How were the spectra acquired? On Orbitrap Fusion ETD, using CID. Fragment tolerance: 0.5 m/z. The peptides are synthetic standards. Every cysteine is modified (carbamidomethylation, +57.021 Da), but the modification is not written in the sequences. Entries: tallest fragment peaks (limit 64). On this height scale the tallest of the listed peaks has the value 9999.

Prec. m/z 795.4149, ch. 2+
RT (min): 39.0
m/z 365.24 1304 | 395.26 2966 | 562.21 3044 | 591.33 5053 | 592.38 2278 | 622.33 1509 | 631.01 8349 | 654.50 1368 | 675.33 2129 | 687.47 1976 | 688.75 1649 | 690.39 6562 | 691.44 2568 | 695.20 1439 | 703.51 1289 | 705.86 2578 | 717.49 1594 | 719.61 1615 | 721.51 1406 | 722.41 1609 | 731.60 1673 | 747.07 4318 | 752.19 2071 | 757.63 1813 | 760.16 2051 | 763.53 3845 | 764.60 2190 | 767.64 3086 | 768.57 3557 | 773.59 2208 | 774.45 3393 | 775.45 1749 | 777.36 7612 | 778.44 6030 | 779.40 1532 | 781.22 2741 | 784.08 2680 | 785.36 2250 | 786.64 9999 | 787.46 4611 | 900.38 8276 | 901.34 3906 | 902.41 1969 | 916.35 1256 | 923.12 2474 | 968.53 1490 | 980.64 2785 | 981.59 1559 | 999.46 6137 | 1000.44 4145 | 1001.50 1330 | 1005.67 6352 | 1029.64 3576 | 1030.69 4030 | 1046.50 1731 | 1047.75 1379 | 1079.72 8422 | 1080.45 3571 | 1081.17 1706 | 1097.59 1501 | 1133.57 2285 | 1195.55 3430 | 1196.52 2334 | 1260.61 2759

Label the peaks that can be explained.
y3 395.26
y5 591.33
y6 690.39
y8 968.53
y9 1097.59
y13++ 747.07
b4 365.24
b6 622.33
b7 785.36
b8 900.38
b9 999.46
b11 1195.55
precursor-H2O++ 786.64
y5 isotope 592.38
y6 isotope 691.44
b8 isotope 901.34
b9 isotope 1000.44
b11 isotope 1196.52

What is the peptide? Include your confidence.
PPVAQEYDVPVFTK
Confidence: confident
Not ruled out: none